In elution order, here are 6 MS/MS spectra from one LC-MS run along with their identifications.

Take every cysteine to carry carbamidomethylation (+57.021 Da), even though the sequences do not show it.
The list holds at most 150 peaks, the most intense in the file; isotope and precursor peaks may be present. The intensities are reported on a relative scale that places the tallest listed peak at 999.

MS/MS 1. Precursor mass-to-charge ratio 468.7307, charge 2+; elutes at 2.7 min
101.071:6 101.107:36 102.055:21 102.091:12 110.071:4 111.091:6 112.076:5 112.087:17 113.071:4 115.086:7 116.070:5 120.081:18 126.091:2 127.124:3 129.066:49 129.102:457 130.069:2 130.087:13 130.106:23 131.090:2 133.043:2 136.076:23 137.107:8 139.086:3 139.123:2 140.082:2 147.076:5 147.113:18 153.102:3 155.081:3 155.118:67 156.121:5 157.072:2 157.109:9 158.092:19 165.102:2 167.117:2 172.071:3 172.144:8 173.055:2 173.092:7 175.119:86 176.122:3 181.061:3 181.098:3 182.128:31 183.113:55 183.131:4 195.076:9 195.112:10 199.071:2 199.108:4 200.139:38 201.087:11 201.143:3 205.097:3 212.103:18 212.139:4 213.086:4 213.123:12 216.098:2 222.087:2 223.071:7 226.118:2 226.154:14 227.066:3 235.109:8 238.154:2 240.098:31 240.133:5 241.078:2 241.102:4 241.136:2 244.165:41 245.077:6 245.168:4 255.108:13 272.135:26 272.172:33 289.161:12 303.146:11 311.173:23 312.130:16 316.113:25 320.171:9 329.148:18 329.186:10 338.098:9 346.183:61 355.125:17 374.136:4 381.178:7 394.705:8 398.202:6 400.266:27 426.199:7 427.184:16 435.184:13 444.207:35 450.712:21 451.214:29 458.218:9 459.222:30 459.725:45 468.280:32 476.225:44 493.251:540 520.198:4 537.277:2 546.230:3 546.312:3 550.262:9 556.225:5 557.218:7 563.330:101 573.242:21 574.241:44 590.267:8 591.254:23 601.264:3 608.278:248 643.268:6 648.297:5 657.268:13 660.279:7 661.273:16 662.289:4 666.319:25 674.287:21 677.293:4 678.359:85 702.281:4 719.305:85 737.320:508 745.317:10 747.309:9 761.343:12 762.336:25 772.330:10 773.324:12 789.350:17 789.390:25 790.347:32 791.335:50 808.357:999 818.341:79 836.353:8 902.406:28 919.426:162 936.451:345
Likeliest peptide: KAEDFGNR
Estimated confidence: very strong, 99%
PTMs: none | Error: +0.8 ppm | Order not fixed by the main ion series: none
Peak labels: 101.107 a1, 102.055 Imm-E, 112.087 Imm-R-NH3, 120.081 Imm-F, 157.109 y1-H2O, 158.092 y1-NH3, 172.071 int. GN, 172.144 a2, 173.092 int. AE-CO, 175.119 y1, 176.122 y1 iso1, 182.128 b2-H2O, 183.113 b2-NH3, 183.131 b2-H2O iso1, 200.139 b2, 201.087 int. AE, 201.143 b2 iso1, 205.097 int. FG, 227.066 int. ED-H2O, 245.077 int. ED, 272.135 y2-NH3, 289.161 y2, 311.173 b3-H2O, 316.113 int. AED, 346.183 y3, 426.199 b4-H2O, 427.184 b4-NH3, 444.207 b4, 459.725 parent-H2O++, 476.225 y4-NH3, 493.251 y4, 590.267 y5-H2O, 591.254 y5-NH3, 608.278 y5, 648.297 b6, 719.305 y6-H2O, 737.320 y6, 745.317 b7-NH3, 762.336 b7, 790.347 y7-H2O, 791.335 y7-NH3, 808.357 y7, 936.451 parent

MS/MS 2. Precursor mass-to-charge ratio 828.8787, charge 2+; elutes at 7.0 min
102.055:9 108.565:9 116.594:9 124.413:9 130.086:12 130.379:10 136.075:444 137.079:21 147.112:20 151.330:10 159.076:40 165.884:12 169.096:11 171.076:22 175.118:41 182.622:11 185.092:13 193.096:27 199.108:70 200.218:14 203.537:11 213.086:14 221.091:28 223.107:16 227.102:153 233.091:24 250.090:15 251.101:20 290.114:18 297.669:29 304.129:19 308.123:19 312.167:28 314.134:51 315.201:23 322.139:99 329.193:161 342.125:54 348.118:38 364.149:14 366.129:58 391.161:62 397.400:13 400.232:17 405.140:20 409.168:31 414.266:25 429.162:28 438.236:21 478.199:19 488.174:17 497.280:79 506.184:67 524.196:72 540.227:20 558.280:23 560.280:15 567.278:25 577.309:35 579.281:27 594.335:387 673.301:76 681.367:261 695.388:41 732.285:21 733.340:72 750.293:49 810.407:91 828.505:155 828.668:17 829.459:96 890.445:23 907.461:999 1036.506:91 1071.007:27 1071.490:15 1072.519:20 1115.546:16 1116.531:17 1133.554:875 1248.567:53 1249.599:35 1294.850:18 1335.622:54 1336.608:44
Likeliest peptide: TGYSDPEPESPPAPGR
Estimated confidence: very strong, 99%
PTMs: none | Error: +0.1 ppm | Order not fixed by the main ion series: T1-G2, P14-G15
Peak labels: 102.055 Imm-E, 136.075 Imm-Y, 137.079 Imm-Y iso1, 159.076 b2, 169.096 int. PA, 175.118 y1, 185.092 int. SP, 193.096 int. GY-CO, 199.108 int. PE-CO, 213.086 int. DP, 221.091 int. GY, 223.107 int. YS-CO, 227.102 int. PE, 233.091 int. YS-H2O, 251.101 int. YS, 290.114 int. GYS-H2O, 304.129 b3-H2O, 308.123 int. GYS, 312.167 y3-NH3, 314.134 int. PES, 322.139 b3, 329.193 y3, 348.118 int. YSD-H2O, 366.129 int. YSD, 391.161 b4-H2O, 400.232 y4, 409.168 b4, 429.162 int. SDPE, 497.280 y5, 506.184 b5-H2O, 524.196 b5, 540.227 int. PEPES, 558.280 y11-H2O++, 567.278 y11++, 577.309 y6-NH3, 594.335 y6, 681.367 y7, 732.285 b7-H2O, 750.293 b7, 810.407 y8, 890.445 y9-NH3, 907.461 y9, 1036.506 y10, 1115.546 y11-H2O, 1116.531 y11-NH3, 1133.554 y11, 1248.567 y12, 1335.622 y13

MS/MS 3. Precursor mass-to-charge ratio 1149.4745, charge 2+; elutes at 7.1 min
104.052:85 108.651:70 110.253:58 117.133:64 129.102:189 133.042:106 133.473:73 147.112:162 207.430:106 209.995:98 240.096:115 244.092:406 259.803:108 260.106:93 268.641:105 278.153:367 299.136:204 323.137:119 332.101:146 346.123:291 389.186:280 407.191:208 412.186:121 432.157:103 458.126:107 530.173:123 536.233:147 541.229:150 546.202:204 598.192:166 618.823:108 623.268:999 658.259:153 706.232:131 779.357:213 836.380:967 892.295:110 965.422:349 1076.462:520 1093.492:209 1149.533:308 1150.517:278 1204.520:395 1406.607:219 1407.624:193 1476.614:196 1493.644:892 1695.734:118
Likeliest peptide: AGDMGNCVSGQQQEGGVSEEMK
Estimated confidence: very strong, 99%
PTMs: only the fixed ones | Error: -0.6 ppm | Order not fixed by the main ion series: A1-D3, M4-G5, G10-Q12, G16-V17
Peak labels: 104.052 Imm-M, 129.102 y1-H2O, 133.042 Imm-C(cam), 147.112 y1, 244.092 b3, 260.106 int. CV, 278.153 y2, 332.101 int. GNC, 346.123 int. SEE, 389.186 y3-H2O, 407.191 y3, 432.157 b5, 536.233 y4, 546.202 b6, 623.268 y5, 706.232 b7, 779.357 y7, 836.380 y8, 965.422 y9, 1076.462 y10-NH3, 1093.492 y10, 1204.520 y11-NH3, 1406.607 y13, 1476.614 y14-NH3, 1493.644 y14

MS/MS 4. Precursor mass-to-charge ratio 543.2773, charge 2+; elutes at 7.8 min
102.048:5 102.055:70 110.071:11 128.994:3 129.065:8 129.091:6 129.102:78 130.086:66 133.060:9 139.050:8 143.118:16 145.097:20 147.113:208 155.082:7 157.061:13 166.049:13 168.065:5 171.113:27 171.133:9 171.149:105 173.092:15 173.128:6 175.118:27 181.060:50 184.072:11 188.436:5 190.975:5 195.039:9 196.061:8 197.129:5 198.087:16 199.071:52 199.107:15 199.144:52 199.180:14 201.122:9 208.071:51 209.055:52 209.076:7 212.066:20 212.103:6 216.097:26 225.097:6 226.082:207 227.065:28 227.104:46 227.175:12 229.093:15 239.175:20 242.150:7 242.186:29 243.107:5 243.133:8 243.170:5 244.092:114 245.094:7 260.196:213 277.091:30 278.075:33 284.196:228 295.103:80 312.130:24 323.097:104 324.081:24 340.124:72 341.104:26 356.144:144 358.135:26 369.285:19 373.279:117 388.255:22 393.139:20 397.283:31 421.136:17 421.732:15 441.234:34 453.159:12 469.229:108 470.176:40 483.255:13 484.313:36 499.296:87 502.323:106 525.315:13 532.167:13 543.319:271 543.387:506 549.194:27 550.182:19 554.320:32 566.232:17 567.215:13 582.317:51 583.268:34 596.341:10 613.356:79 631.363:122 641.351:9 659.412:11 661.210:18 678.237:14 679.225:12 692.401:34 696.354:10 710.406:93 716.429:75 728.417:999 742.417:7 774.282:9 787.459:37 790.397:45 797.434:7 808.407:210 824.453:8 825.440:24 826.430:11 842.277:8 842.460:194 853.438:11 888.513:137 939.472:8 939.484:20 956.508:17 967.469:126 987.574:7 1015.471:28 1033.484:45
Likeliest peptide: ENNPEEILK
Estimated confidence: very strong, 99%
PTMs: none | Error: -0.0 ppm | Order not fixed by the main ion series: none
Peak labels: 102.055 a1, 129.102 y1-H2O, 130.086 y1-NH3, 147.113 y1, 199.107 int. PE-CO, 199.180 int. IL-CO, 212.103 int. NP, 216.097 a2, 226.082 b2-H2O, 227.065 b2-NH3, 227.104 int. PE, 227.175 int. IL, 229.093 int. NN, 242.186 y2-H2O, 243.133 int. EI, 243.170 y2-NH3, 244.092 b2, 245.094 b2 iso1, 260.196 y2, 340.124 b3-H2O, 356.144 int. PEE, 358.135 b3, 373.279 y3, 421.732 y7++, 469.229 int. PEEI, 484.313 y4-H2O, 502.323 y4, 613.356 y5-H2O, 631.363 y5, 710.406 y6-H2O, 728.417 y6, 824.453 y7-H2O, 825.440 y7-NH3, 842.460 y7, 939.484 y8-NH3, 956.508 y8

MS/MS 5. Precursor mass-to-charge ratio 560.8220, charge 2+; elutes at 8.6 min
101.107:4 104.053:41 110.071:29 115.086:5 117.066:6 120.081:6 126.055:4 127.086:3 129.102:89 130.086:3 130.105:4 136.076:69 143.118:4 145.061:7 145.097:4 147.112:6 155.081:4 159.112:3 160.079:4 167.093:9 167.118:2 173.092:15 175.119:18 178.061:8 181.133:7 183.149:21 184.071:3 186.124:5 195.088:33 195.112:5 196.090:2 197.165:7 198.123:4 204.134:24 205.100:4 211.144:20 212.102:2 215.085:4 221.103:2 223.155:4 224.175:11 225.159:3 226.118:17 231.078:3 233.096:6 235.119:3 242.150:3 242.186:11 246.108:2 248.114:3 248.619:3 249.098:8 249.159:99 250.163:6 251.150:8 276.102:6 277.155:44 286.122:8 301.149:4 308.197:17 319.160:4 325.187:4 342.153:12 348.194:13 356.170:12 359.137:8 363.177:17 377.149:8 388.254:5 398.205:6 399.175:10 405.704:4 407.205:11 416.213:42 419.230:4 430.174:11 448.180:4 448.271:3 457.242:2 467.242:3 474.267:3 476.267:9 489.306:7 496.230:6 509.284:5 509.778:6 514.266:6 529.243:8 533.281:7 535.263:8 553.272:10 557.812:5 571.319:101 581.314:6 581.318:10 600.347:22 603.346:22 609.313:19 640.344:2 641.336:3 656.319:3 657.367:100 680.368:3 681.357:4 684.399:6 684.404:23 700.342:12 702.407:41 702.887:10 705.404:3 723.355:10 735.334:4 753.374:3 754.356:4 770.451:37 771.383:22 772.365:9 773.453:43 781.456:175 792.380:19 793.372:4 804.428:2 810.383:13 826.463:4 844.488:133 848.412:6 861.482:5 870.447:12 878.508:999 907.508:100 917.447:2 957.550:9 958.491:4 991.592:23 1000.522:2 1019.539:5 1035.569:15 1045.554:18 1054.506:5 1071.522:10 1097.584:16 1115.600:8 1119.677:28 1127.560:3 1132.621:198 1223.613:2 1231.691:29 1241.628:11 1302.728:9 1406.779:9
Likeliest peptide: YLAAVNTGAIK
Estimated confidence: strong, 90%
PTMs: none | Error: +0.6 ppm | Order not fixed by the main ion series: Y1-L2, G8-I10
Peak labels: 101.107 Imm-K, 129.102 y1-H2O, 130.086 y1-NH3, 130.105 y1-H2O iso1, 136.076 Imm-Y, 147.112 y1, 242.186 y2-H2O, 249.159 a2, 250.163 a2 iso1, 277.155 b2, 348.194 b3, 388.254 y4, 419.230 b4, 489.306 y5, 603.346 y6, 684.404 y7-H2O, 702.407 y7, 773.453 y8, 844.488 y9

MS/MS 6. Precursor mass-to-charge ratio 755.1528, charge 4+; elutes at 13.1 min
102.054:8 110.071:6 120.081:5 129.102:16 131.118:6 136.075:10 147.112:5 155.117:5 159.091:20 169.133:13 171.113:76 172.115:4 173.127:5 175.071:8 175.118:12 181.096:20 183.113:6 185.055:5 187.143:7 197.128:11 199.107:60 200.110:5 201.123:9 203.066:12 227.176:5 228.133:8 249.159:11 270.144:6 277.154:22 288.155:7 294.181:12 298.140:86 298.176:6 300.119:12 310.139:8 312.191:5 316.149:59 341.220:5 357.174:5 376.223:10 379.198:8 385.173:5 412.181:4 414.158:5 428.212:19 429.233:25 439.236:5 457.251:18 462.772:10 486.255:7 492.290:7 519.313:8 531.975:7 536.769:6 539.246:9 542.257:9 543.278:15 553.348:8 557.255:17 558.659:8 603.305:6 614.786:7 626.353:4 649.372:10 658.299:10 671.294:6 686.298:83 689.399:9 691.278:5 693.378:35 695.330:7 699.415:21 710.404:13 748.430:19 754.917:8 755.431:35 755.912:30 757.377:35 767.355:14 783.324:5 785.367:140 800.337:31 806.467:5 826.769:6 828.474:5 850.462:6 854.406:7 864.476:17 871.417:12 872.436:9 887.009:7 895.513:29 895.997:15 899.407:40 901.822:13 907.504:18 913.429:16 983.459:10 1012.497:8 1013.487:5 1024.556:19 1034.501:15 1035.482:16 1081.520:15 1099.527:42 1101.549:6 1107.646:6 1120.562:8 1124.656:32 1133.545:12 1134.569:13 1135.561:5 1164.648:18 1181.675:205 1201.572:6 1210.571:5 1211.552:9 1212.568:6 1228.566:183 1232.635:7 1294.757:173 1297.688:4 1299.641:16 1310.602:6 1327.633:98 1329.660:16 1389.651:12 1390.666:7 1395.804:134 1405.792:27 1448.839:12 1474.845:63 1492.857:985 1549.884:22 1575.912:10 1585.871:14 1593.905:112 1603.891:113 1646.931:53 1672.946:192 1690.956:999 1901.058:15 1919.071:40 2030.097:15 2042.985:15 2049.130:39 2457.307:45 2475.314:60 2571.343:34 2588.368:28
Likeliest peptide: DSILNPSDKEEVPTPTLGSITIPRPQGR
Estimated confidence: very strong, 99%
PTMs: none | Error: -0.3 ppm | Order not fixed by the main ion series: D1-S2, P6-K9, T21-I22, P23-R24, P25-G27
Peak labels: 102.054 Imm-E, 169.133 int. VP-CO, 171.113 int. LG, 172.115 int. LG iso1, 173.127 int. SI-CO, 175.071 a2, 175.118 y1, 181.096 int. PT-H2O, 183.113 int. SI-H2O, 185.055 b2-H2O, 197.128 int. VP, 199.107 int. PT, 200.110 int. PT iso1, 201.123 int. SI, 203.066 b2, 227.176 int. IL, 228.133 int. LN, 288.155 a3, 294.181 int. PTL-H2O, 298.140 b3-H2O, 298.176 int. VPT, 300.119 int. PSD, 312.191 int. PTL, 316.149 b3, 341.220 int. ILN, 414.158 int. NPSD, 428.212 int. PSDK, 429.233 b4, 457.251 y4, 462.772 y8++, 486.255 int. KEEV, 519.313 y9++, 531.975 y15+++, 543.278 b5, 557.255 int. PSDKE, 614.786 b11++, 686.298 int. PSDKEE, 689.399 y13-H2O++, 693.378 y6-NH3, 710.404 y6, 806.467 y7-NH3, 887.009 y17-NH3++, 895.513 y17++, 907.504 y8-NH3, 1024.556 y19++, 1081.520 b10-H2O, 1099.527 b10, 1124.656 y10, 1164.648 y11-NH3, 1181.675 y11, 1228.566 b11, 1294.757 y12, 1299.641 a12, 1310.602 b12-NH3, 1327.633 b12, 1395.804 y13, 1474.845 y14-H2O, 1492.857 y14, 1593.905 y15, 1672.946 y16-H2O, 1690.956 y16, 1901.058 y18-H2O, 1919.071 y18, 2030.097 y19-H2O, 2457.307 y23-H2O, 2475.314 y23, 2571.343 y24-H2O

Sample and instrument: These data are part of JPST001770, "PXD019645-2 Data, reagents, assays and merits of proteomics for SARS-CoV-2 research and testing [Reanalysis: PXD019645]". Proteins were proteolysed with trypsin. Measured on Orbitrap Fusion Lumos.